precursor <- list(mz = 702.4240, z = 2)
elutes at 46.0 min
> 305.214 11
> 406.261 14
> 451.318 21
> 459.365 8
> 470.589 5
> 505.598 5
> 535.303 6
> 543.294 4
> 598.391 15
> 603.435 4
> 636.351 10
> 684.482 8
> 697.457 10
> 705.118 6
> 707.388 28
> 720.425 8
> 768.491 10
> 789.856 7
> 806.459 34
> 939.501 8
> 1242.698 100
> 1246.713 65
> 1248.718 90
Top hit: (+304.21)-TETAVFK(+304.21) - 99%
Modifications: a TMTpro tag on the N-terminus and a TMTpro tag on K7
Chemical formula: C52[13C]14H108N10[15N]4O18
Precursor error: +1.2 ppm
Intensity explained: 33%
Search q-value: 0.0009
Neutral mass: 1402.833 Da
Residues the ladder does not order: none
What each peak is:
m/z 806.459: b5
m/z 707.388: b4
m/z 451.318: y1
m/z 598.391: y2
m/z 406.261: b1
m/z 305.214: whole tag
m/z 697.457: y3
m/z 636.351: b3
m/z 768.491: y4
m/z 535.303: b2

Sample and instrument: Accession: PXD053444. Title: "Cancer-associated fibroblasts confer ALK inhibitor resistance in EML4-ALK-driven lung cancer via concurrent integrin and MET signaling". The specimen is from Homo sapiens. Urea lysis, reduction/alkylation, Lys-C digestion, TMTpro 16-plex labelling, pooling, high-pH reversed-phase fractionation into 24 concatenated fractions; nanoLC C18 120-min gradient, Q Exactive HF-X, top-20 DDA. Recorded for this sample: run type: fraction series; extract: whole proteome (no phospho-enrichment); tmt channels: vehicle (DMSO) or ALK inhibitor (AL1), monoculture or coculture with fibroblasts, 4 replicates each; fraction: 16.